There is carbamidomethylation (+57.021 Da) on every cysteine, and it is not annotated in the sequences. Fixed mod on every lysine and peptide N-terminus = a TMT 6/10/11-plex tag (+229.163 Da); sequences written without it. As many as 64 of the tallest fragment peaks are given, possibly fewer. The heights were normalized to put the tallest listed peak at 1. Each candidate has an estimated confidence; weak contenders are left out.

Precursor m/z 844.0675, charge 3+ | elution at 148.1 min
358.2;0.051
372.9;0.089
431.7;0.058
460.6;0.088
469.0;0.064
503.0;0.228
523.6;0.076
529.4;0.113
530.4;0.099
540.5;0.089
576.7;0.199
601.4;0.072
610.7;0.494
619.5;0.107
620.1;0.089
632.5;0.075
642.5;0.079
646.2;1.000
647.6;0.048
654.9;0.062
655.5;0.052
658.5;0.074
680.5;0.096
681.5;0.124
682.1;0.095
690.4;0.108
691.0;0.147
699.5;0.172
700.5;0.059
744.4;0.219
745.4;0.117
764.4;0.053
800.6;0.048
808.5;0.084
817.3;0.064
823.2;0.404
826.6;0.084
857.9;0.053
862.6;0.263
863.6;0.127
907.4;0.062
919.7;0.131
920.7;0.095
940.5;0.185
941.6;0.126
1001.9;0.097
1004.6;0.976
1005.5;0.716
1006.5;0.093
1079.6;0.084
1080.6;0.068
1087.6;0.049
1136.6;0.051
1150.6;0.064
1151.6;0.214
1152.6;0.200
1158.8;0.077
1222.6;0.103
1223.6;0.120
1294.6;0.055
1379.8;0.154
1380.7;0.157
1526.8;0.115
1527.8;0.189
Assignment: LADLGYGCGTAAFPYPM(+15.99)MHGR [about even]; alternatively LADLGYGCGTAAFPYPMM(+15.99)HGR [about even]
Protein match: UPF0461 protein C5orf24 (C5orf24, Q7Z6I8); Location: 151-171; Precursor neutral mass: 2529.181 Da
Peak labels under the best match: 646.2 -> b(11)-H2O(2+); 1004.6 -> y(8); 1005.5 -> y(8) isotope; 862.6 -> b(6); 503.0 -> y(8)(2+); 744.4 -> y(6); 1151.6 -> y(9); 699.5 -> b(5); 1380.7 -> b(12) isotope; 1379.8 -> b(12); 919.7 -> b(7); 863.6 -> b(6) isotope; 681.5 -> b(12)-H2O(2+) or b(5)-H2O; 745.4 -> y(6) isotope; 1526.8 -> b(13); 529.4 -> b(3); 690.4 -> b(12)(2+); 619.5 -> b(10)(2+); 1222.6 -> y(10); 1001.9 -> y(18)(2+); 920.7 -> b(7) isotope; 540.5 -> b(8)(2+); 372.9 -> y(6)(2+); 460.6 -> b(7)(2+); 1079.6 -> b(8); 642.5 -> b(4); 1080.6 -> b(8) isotope; 654.9 -> b(11)(2+); 907.4 -> y(7); 700.5 -> b(5) isotope; 1136.6 -> b(9); 647.6 -> y(11)(2+)

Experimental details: The origin of the sample is Homo sapiens. The sample: run type: fraction series; strain: Jurkat; material: cells; health: T-cell acute lymphoblastic leukemia cell line; time: 4 hours; tmt channels: vehicle (DMSO) x3, ALV1 1 µM, ALV2 1 µM; fraction: 24. The protease here was trypsin. Fragment spectra were generated by CID and measured on Orbitrap Fusion Lumos. Expect fragment mass errors of up to 0.5 m/z.